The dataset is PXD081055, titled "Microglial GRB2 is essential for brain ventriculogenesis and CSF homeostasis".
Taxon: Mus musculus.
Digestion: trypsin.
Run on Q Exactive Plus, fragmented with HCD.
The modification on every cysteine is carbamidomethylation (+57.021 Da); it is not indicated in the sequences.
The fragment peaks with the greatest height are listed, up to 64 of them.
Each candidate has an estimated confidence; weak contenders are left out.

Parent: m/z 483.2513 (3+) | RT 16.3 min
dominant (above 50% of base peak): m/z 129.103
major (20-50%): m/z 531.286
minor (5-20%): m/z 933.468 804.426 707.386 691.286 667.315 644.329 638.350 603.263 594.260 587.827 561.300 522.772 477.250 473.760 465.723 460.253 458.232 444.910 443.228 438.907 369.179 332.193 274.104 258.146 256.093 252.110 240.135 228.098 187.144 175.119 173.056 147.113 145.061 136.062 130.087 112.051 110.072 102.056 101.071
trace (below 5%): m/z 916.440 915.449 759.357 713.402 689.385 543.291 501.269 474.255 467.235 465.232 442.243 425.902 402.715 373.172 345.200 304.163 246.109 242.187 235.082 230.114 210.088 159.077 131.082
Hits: {"DGTLKEDKTQGQK": "99%"}
Mods: none
Bonds covered: 11 of 12
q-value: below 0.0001
Protein match: Microtubule-associated protein 1A (Map1a, Q9QYR6)
Measured neutral mass: 1446.732 Da
Order taken from the database: G11-Q12
Identified fragments:
* 101.07 = immonium Q
* 102.06 = immonium E
* 129.10 = y1-H2O
* 130.09 = y1-NH3
* 131.08 = int. GT-CO
* 145.06 = a2
* 147.11 = y1
* 159.08 = int. GT
* 173.06 = b2
* 230.11 = int. TQ
* 242.19 = int. LK
* 246.11 = a3
* 256.09 = b3-H2O
* 258.15 = b5(2+)
* 274.10 = b3
* 332.19 = y3
* 345.20 = y6(2+)
* 369.18 = b4-H2O
* 373.17 = int. KED
* 402.72 = y7(2+)
* 425.90 = y11(3+)
* 442.24 = y4-H2O
* 443.23 = y4-NH3
* 444.91 = y12(3+)
* 458.23 = y8-H2O(2+)
* 460.25 = y4
* 467.24 = y8(2+)
* 477.25 = p-H2O(3+)
* 501.27 = int. KEDK
* 522.77 = y9-NH3(2+)
* 531.29 = y9(2+)
* 543.29 = y5-H2O
* 561.30 = y5
* 587.83 = y10(2+)
* 638.35 = y11(2+)
* 644.33 = b6
* 759.36 = b7
* 804.43 = y7
* 915.45 = y8-H2O
* 916.44 = y8-NH3
* 933.47 = y8